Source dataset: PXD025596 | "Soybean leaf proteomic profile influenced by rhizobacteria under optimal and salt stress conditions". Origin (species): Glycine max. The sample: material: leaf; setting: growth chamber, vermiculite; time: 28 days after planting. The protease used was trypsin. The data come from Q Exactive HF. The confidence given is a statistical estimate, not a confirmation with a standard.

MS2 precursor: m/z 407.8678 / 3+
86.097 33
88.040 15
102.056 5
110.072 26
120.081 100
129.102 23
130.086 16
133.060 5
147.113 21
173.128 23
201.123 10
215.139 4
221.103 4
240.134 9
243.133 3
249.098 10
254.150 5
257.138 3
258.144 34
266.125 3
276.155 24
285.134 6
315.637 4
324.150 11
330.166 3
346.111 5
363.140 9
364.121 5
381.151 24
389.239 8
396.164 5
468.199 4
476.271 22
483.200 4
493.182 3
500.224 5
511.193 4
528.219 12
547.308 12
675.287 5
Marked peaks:
m/z 147.113: y(1)
m/z 276.155: y(2)
m/z 389.239: y(3)
m/z 476.271: y(4)
m/z 547.308: y(5)
m/z 381.151: b(3)
m/z 528.219: b(4)
m/z 675.287: b(5)
m/z 129.102: y(1)-H2O
m/z 130.086: y(1)-NH3
m/z 258.144: y(2)-H2O
m/z 363.140: b(3)-H2O
m/z 364.121: b(3)-NH3
m/z 511.193: b(4)-NH3
m/z 88.040: a(1)
m/z 500.224: a(4)
m/z 173.128: internal SI-CO
m/z 201.123: internal SI
m/z 215.139: internal IE-CO
m/z 243.133: internal IE
m/z 257.138: internal HF-CO
m/z 266.125: internal QH
m/z 285.134: internal HF
m/z 330.166: internal SIE
m/z 86.097: Imm-L/I
m/z 102.056: Imm-E
m/z 110.072: Imm-H
m/z 120.081: Imm-F
Interpretation: DQHFFASIEK (prob. 0.99)
Modifications: none | Elemental formula: C56H80N14O17 | Calculated monoisotopic mass: 1220.5826 Da | Mass error: -0.8 ppm | Share of listed intensity explained: 87% | Protein's organism: Glycine max | Observed mass: 1220.582 Da | Stretches of unproven order: D1-H3